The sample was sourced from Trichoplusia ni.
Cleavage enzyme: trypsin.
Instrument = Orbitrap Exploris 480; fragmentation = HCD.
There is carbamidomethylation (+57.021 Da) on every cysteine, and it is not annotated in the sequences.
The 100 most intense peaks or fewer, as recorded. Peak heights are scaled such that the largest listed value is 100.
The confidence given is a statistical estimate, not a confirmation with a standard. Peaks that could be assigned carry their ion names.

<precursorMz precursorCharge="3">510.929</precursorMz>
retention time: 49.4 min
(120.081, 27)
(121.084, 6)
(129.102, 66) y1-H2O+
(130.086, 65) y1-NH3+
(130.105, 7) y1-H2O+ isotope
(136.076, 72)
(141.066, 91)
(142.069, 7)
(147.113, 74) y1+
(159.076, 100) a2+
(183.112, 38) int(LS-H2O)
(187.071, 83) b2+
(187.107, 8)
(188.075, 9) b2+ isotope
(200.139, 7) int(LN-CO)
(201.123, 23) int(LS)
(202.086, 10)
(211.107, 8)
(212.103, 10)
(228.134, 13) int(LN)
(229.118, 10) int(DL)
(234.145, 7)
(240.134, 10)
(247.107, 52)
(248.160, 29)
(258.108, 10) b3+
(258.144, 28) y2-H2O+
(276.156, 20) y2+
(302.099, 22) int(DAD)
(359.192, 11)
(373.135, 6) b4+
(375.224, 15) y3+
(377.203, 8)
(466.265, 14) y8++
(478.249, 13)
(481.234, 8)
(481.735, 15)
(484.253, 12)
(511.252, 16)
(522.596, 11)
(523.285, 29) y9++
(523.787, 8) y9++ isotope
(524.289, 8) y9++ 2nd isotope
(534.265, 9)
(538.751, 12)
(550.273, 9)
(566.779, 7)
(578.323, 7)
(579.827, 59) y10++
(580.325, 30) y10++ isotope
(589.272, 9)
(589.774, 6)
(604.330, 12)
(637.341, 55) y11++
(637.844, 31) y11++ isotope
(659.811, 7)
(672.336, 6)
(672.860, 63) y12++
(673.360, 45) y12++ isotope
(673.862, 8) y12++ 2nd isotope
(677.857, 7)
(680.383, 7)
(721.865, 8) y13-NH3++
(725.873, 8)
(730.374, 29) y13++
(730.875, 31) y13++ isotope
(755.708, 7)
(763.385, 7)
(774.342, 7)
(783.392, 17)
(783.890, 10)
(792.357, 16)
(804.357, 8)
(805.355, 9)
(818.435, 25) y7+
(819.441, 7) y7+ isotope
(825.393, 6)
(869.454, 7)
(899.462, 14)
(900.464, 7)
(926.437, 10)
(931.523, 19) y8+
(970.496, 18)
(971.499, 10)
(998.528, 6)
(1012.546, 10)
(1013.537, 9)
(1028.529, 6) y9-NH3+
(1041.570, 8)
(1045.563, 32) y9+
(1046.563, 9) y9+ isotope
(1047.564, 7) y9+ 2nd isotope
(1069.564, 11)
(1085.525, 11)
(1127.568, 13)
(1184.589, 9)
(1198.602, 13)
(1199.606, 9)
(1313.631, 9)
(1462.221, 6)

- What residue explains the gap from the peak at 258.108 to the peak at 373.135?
  Taking the difference yields 115.027, in agreement with aspartate (D), residue mass 115.027.

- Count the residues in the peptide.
  14 residues long.

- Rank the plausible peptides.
  ADADLNLSRAEVEK
Confidence: 0.99